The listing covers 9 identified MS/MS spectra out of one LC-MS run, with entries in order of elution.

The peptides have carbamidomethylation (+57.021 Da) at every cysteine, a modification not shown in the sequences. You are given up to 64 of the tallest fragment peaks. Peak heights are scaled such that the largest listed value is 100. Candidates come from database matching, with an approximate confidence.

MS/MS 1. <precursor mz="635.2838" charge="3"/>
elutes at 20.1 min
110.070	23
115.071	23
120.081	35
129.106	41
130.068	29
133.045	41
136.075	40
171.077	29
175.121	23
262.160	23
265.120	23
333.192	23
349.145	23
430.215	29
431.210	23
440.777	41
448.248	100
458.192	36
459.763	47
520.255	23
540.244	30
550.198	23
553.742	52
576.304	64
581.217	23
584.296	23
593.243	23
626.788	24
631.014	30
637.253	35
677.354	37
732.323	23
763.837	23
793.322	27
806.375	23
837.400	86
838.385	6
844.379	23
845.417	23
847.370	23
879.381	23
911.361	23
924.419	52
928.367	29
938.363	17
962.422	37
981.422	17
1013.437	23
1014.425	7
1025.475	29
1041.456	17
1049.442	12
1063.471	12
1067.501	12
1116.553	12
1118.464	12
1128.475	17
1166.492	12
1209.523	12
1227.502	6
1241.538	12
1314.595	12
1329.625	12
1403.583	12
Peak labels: {"175.121": "y1 +R", "448.248": "y4 +SVS", "576.304": "y5 +Q", "677.354": "y6 +T", "837.400": "y7 +C", "924.419": "y8 +S", "1025.475": "y9 +T", "1241.538": "y11 +SE", "879.381": "b9", "1227.502": "b12 +TSC", "732.323": "b8-H2O", "962.422": "b10-H2O", "1049.442": "b11-H2O", "120.081": "imm F"}
Match: VGGNFTSSETSCTQSVSR (0.90)
Calculated mass: 1902.8378 Da

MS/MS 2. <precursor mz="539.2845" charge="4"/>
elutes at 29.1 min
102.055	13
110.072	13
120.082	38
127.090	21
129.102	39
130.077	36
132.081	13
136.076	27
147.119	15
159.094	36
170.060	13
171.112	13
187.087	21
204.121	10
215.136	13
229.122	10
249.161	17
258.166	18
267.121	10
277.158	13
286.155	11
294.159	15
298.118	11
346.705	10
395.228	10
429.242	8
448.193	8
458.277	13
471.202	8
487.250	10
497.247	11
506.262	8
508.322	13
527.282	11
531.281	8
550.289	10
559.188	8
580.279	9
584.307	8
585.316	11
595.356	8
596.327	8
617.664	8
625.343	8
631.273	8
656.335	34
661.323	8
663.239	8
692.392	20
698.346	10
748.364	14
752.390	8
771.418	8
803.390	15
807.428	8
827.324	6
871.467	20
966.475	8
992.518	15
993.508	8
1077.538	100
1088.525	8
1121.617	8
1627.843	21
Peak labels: {"395.228": "y3 +TFK", "508.322": "y4 +I", "595.356": "y5 +S", "692.392": "y6 +P", "346.705": "y6(2+)", "992.518": "y9 +GEN", "1627.843": "y14", "286.155": "b2 +VW", "129.102": "y1-H2O", "277.158": "y2-NH3", "596.327": "b5-H2O", "871.467": "b15-H2O(2+)", "258.166": "a2", "102.055": "imm E", "120.082": "imm F", "136.076": "imm Y", "159.094": "imm W"}
Match: VWQLSEYKKGENPSITFK (0.90)
Calculated mass: 2153.1157 Da

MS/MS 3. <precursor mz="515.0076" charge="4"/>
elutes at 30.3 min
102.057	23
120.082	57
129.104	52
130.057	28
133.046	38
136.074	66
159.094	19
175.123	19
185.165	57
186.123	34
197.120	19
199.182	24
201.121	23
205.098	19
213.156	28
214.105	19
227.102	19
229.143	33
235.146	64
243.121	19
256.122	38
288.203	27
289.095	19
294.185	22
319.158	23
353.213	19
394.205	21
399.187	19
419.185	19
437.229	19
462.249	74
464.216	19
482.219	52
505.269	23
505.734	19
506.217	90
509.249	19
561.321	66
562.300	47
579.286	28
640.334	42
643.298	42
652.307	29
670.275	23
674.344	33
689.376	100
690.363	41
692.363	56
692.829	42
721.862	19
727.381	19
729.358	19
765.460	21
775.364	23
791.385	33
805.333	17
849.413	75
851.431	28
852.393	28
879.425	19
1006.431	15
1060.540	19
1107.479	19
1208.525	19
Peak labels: {"419.185": "y3 +ERD", "506.217": "y4 +S", "791.385": "y7 +TAI", "643.298": "y11(2+)", "692.829": "y12(2+) +V", "213.156": "b2 +VL", "185.165": "a2"}
Match: VLTTEEVDEHLTAISERD (0.90)
Calculated mass: 2055.9960 Da
From protein: Proteasome subunit alpha type (E5676_scaffold347G001350, A0A5D3BY44)
Taxon: Cucumis melo

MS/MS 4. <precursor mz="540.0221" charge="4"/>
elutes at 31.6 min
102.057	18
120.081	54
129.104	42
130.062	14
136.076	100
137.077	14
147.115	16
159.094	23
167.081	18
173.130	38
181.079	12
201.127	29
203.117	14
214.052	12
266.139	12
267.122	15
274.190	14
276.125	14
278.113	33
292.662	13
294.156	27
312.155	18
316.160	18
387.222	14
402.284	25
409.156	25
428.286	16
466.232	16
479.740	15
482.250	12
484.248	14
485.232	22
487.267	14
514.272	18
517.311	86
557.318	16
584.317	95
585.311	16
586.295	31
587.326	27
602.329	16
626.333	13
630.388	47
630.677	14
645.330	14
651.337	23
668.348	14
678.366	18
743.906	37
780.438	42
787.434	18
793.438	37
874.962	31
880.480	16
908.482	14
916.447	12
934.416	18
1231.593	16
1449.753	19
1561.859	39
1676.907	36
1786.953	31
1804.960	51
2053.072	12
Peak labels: {"147.115": "y1 +K", "428.286": "y4 +PLA", "557.318": "y10(2+)", "743.906": "y13(2+) +MEI", "793.438": "y14(2+) +V", "874.962": "y15(2+) +Y", "278.113": "b2 +YN", "409.156": "b3 +M", "129.104": "y1-H2O", "201.127": "y2-NH3", "102.057": "imm E", "136.076": "imm Y"}
Match: YNMYVMEIAKEDKNPLAK (0.90)
Calculated mass: 2156.0646 Da
From protein: mannosyl-glycoprotein endo-beta-N-acetylglucosaminidase (E5676_scaffold529G00270, A0A5A7SX49)
Taxon: Cucumis melo

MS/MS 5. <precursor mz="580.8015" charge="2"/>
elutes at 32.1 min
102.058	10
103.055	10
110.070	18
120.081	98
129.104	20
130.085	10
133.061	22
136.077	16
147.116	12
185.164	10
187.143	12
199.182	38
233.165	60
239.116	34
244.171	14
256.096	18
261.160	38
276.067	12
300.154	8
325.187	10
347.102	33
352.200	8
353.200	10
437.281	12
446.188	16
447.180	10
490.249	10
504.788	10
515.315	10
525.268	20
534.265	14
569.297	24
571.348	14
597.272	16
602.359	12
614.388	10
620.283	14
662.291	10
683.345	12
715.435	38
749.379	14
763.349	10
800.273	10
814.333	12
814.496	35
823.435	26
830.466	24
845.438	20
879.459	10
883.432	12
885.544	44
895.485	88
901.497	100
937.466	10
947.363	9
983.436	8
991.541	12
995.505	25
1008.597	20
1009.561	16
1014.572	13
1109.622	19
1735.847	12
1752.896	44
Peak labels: {"602.359": "y5", "715.435": "y6 +L", "814.496": "y7 +V", "885.544": "y8 +A", "276.067": "b2 +DC", "347.102": "b3 +A", "129.104": "y1-H2O", "130.085": "y1-NH3"}
Match: DCAVLENIVK (0.90)
Calculated mass: 1159.5907 Da

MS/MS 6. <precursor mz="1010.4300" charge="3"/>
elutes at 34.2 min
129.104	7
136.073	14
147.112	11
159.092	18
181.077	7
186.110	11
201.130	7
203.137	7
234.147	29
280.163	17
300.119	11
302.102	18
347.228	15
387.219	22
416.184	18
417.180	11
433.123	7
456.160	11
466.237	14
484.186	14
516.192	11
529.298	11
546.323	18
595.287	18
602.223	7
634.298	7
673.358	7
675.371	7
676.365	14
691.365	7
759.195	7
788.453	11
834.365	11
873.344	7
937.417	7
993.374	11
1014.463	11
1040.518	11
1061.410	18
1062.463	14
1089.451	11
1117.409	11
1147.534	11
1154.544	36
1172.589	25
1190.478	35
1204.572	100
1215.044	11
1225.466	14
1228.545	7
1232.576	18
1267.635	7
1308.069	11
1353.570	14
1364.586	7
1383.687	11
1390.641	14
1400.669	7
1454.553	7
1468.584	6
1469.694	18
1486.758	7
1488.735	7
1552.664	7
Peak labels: {"147.112": "y1 +K", "234.147": "y2 +S", "347.228": "y3 +I", "546.323": "y5 +QA", "675.371": "y6 +E", "788.453": "y7 +L", "1147.534": "y10 +DED", "1204.572": "y11 +G", "1390.641": "y12 +W", "1308.069": "y23(2+)", "1364.586": "y24(2+) +I", "302.102": "b3 +ADD", "1190.478": "b10", "129.104": "y1-H2O", "529.298": "y5-NH3", "159.092": "imm W"}
Match: ADDICGKDWEYGGGDWGDEDLEQAISK (0.90)
Calculated mass: 3028.2669 Da

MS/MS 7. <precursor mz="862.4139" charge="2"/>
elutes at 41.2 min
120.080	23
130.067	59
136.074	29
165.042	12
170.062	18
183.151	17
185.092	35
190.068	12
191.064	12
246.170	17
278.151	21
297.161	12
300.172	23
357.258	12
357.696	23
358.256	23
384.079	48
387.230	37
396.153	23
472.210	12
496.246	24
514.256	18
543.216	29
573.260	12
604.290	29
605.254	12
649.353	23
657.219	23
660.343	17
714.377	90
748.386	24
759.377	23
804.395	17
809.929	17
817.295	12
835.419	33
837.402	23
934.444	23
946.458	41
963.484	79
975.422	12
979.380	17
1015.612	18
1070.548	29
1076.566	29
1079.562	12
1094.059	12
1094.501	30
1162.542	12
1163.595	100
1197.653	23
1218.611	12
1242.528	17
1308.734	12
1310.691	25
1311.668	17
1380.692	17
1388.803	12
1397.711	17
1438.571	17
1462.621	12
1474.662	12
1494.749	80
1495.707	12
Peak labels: {"278.151": "y2 +MK", "748.386": "y6", "835.419": "y7 +S", "963.484": "y8 +Q", "1076.566": "y9 +L", "1163.595": "y10 +S", "1310.691": "y11 +F", "1397.711": "y12 +S", "1494.749": "y13 +P", "946.458": "y8-NH3", "1380.692": "y12-NH3", "396.153": "b4-H2O", "543.216": "b5-H2O", "120.080": "imm F"}
Match: DNPSFSLQSVEEIMK (0.99)
Calculated mass: 1722.8135 Da
From protein: non-specific serine/threonine protein kinase (E5676_scaffold83G00760, A0A5D3C0T0)
Taxon: Cucumis melo

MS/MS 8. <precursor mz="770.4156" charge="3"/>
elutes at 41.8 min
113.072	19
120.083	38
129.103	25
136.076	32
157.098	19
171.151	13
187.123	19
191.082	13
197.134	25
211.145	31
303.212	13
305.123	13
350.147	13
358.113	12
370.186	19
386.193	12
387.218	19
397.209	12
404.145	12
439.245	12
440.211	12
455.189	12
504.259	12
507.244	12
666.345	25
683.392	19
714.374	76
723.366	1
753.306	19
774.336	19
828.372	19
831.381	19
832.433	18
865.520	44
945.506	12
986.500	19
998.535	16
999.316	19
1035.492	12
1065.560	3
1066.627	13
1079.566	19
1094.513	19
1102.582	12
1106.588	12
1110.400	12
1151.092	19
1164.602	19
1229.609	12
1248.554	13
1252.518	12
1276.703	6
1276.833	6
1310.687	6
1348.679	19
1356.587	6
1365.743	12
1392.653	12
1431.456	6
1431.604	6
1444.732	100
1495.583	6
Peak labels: {"303.212": "y2 +KR", "832.433": "y6", "945.506": "y7 +I", "1444.732": "y12", "998.535": "y17(2+)", "865.520": "b8"}
Match: AKNPLDLLPPSSMILDDWKR (0.90)
Calculated mass: 2308.2249 Da

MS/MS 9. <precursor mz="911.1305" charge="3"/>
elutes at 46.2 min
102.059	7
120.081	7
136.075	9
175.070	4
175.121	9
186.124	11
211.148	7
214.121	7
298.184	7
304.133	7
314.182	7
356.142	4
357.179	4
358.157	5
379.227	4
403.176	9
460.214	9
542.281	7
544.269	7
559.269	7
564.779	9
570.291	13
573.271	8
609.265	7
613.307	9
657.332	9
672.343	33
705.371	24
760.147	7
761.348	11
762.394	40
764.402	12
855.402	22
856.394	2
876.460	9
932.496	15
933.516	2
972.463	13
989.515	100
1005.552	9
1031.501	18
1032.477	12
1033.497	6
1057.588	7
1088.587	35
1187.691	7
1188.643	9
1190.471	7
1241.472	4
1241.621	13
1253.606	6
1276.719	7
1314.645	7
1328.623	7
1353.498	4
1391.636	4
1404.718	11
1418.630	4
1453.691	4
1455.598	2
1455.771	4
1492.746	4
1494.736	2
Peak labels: {"175.121": "y1 +R", "705.371": "y6", "762.394": "y7 +G", "932.496": "y9 +GI", "989.515": "y10 +G", "1088.587": "y11 +V", "672.343": "b6", "1031.501": "b9 +PFD", "1241.621": "b11 +PI", "175.070": "internal SS", "570.291": "internal PFDPI", "120.081": "imm F"}
Match: VGICELPFDPISSEVVGGIGGTCVIR (0.90)
Calculated mass: 2730.3721 Da
From protein: Glutathione reductase (E5676_scaffold434G002600, A0A5A7U178)
Taxon: Cucumis melo

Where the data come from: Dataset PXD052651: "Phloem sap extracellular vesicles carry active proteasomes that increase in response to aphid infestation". Organism of origin: Cucumis melo var. momordica. The study characterises the proteome of extracellular vesicles isolated from melon phloem sap and asks how it changes in response to aphid infestation. Vesicle samples from aphid-infested and non-infested plants were analysed; each run holds two pooled samples, with two runs per condition. Sample details: material: phloem sap extracellular vesicles. The protein sample was treated with trypsin for digestion. Which instrument? TripleTOF 5600.